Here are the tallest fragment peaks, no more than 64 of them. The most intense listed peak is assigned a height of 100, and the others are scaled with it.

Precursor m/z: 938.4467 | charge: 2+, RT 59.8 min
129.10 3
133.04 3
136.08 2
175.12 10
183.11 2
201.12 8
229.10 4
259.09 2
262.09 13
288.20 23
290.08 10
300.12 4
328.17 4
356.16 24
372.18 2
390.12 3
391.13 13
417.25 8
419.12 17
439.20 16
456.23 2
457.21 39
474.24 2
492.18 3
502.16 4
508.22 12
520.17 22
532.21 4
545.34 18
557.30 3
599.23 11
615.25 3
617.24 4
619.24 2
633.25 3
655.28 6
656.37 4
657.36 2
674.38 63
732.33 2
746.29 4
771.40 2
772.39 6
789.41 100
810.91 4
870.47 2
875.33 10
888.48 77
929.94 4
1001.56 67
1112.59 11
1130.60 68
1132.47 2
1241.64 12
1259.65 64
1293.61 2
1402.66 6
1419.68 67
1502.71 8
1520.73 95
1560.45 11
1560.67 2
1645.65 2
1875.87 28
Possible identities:
1. C[+39.9949]IVTC[+57.0215]EELVDEKEIR 70%
Fragment assignments: C(cam) immonium = 133.04 | y1 = 175.12 | int. VT-H2O = 183.11 | int. VT = 201.12 | a2 = 229.10 | int. EE = 259.09 | int. TC[+57.0215] = 262.09 | y2 = 288.20 | int. C[+57.0215]E = 290.08 | a3 = 328.17 | b3 = 356.16 | int. EEL = 372.18 | int. TC[+57.0215]E = 391.13 | y3 = 417.25 | int. C[+57.0215]EE = 419.12 | b4-H2O = 439.20 | b4 = 457.21 | int. IVTC[+57.0215] = 474.24 | int. TC[+57.0215]EE = 520.17 | int. C[+57.0215]EEL = 532.21 | y4 = 545.34 | b5-H2O = 599.23 | b5 = 617.24 | y5-H2O = 656.37 | y5-NH3 = 657.36 | y5 = 674.38 | b6 = 746.29 | y6-H2O = 771.40 | y6-NH3 = 772.39 | y6 = 789.41 | y7-H2O = 870.47 | b7 = 875.33 | y7 = 888.48 | y8 = 1001.56 | y9-H2O = 1112.59 | y9 = 1130.60 | y10-H2O = 1241.64 | y10 = 1259.65 | y11-NH3 = 1402.66 | y11 = 1419.68 | y12-H2O = 1502.71 | y12 = 1520.73 | precursor = 1875.87

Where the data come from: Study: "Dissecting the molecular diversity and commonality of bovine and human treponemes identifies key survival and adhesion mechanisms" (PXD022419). Sample details: organism: Treponema phagedenis; material: cell pellet. The digesting enzyme was trypsin. Mass spectrometer used: Q Exactive.